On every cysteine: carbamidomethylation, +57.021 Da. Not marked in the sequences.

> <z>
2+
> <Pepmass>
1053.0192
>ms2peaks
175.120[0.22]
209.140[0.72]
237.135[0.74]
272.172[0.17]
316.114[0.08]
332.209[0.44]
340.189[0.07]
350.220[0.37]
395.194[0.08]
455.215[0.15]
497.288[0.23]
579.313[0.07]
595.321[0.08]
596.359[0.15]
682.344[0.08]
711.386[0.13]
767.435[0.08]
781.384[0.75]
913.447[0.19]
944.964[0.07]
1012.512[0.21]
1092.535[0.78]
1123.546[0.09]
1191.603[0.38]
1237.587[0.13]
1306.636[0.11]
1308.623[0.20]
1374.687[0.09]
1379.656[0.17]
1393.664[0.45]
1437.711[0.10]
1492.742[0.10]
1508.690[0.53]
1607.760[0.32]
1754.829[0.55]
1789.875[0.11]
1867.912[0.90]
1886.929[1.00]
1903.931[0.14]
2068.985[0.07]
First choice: HVIFVDSDVPVDGESFVSR selected as M+1
Estimated confidence: highly likely, 90%
Mods: none | Formula: C94H142N24O31 | Calculated mass: 2103.0273 Da | Share of listed intensity explained: 73% | Bonds covered: 11 of 18
Fragment assignments:
- y1, 175.12
- a2, 209.14
- b2, 237.14
- b3-H2O, 332.21
- b3, 350.22
- b4, 497.29
- y5, 595.32
- b5, 596.36
- b6, 711.39
- y7, 781.38
- b8, 913.45
- b9, 1012.51
- y10, 1092.54
- y11, 1191.60
- y12, 1306.64
- y13, 1393.66
- y14, 1508.69
- y15, 1607.76
- y16, 1754.83
- y17, 1867.91

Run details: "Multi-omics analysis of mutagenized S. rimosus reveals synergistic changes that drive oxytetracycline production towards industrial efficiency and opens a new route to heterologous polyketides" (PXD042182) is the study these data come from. Sampled organism(s): Streptomyces rimosus subsp. rimosus. Recorded for this sample: material: cells. For digestion, trypsin was used. What were the spectra measured on? Q Exactive HF. The peak lists were processed by MaxQuant, which moves fragments of known charge to their 1+ m/z.